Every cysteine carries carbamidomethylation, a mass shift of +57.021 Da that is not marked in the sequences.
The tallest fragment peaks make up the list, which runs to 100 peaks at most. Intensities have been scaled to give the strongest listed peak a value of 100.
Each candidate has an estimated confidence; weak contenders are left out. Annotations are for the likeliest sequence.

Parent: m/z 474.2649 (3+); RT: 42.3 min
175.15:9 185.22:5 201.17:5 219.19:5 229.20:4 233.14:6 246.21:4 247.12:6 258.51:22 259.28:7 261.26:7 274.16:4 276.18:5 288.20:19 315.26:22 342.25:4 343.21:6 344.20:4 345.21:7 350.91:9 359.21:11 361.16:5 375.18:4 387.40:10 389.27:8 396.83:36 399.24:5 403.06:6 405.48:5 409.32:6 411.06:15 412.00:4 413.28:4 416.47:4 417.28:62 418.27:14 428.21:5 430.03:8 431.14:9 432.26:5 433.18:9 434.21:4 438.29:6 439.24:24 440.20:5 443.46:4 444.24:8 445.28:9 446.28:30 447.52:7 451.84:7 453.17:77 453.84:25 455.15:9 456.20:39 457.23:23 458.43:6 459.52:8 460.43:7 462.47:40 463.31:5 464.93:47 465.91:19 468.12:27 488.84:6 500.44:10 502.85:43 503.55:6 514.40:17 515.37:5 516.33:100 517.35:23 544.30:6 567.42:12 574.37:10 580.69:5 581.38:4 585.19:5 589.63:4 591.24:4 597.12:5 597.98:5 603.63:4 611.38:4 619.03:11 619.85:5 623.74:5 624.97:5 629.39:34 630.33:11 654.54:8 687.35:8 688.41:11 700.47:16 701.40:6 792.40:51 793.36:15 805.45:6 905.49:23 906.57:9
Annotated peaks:
* 175.15 = y1 +R
* 288.20 = y2 +L
* 417.28 = y3 +E
* 516.33 = y4 +V
* 629.39 = y5 +L
* 500.44 = b4
* 905.49 = b7 +EYL
* 453.17 = b7^2+
* 502.85 = b8^2+ +V
* 567.42 = b9^2+ +E
* 399.24 = y3-18
* 359.21 = a3
* 315.26 = y5^2+ or b5^2+
* 396.83 = b6^2+ or y6^2+
* 792.40 = b6 or y6
* 418.27 = y3 13C
* 517.35 = y4 13C
* 630.33 = y5 13C
* 906.57 = b7 13C
Possible peptides:
1. KEEIEYLVELR | 99%
PTMs: none
Monoisotopic mass: 1419.7609 Da
Mass error: +8.4 ppm
Bonds covered: 6 of 10
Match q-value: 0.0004
Measured neutral mass: 1419.773 Da
Order not fixed by the main ion series: K1-I4, E5-Y6

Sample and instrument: Conditions of this sample: run type: standard; material: synthetic tryptic peptide pool. MS/MS on Orbitrap Fusion ETD, fragmentation by CID. Fragment m/z values are accurate only to about 0.5. The sample consists of synthetic peptides.